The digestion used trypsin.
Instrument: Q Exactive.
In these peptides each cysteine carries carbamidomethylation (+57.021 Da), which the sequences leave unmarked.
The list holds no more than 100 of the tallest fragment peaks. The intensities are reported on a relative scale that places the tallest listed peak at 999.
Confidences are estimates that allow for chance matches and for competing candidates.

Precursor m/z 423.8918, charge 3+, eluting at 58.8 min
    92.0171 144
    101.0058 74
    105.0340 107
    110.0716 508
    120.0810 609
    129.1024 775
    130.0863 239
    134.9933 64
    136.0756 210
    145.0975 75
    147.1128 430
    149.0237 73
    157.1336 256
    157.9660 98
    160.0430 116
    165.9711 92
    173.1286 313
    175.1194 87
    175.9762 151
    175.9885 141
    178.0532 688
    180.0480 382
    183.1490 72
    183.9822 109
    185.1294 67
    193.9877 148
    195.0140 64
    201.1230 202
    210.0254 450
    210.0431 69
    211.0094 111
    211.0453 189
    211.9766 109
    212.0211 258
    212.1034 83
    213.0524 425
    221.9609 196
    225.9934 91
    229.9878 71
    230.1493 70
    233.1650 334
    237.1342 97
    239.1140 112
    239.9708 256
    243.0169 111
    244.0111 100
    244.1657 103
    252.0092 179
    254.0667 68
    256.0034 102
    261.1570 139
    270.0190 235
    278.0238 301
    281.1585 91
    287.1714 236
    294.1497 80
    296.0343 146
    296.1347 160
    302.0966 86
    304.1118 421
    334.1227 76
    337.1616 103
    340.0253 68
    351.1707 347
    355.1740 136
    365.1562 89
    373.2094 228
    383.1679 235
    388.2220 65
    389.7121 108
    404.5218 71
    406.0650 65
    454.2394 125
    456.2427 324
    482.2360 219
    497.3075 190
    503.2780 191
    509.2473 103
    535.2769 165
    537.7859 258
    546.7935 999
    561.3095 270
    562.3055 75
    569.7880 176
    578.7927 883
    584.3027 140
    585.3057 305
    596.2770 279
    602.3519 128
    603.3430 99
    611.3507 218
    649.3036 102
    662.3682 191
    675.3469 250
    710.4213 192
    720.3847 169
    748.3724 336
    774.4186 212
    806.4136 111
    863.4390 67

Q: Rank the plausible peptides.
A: {"ISGTHVNPLGM(ox)K": 0.99}

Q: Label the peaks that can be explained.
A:
110.0716,imm(H)
129.1024,y1-H2O+
130.0863,y1-NH3+
147.1128,y1+
173.1286,a2+
201.1230,b2+
230.1493,a3+
281.1585,y5++
287.1714,y3-CH4SO+
294.1497,y2+
296.1347,int. GTH
351.1707,y3+
383.1679,int. SGTH
456.2427,y8++
497.3075,y5-CH4SO+
503.2780,y10-CH4SO++
535.2769,y10++
546.7935,y11-CH4SO++
561.3095,y5+
569.7880,y11-H2O++
578.7927,y11++
611.3507,y6-CH4SO+
675.3469,y6+
710.4213,y7-CH4SO+
774.4186,y7+
806.4136,b8+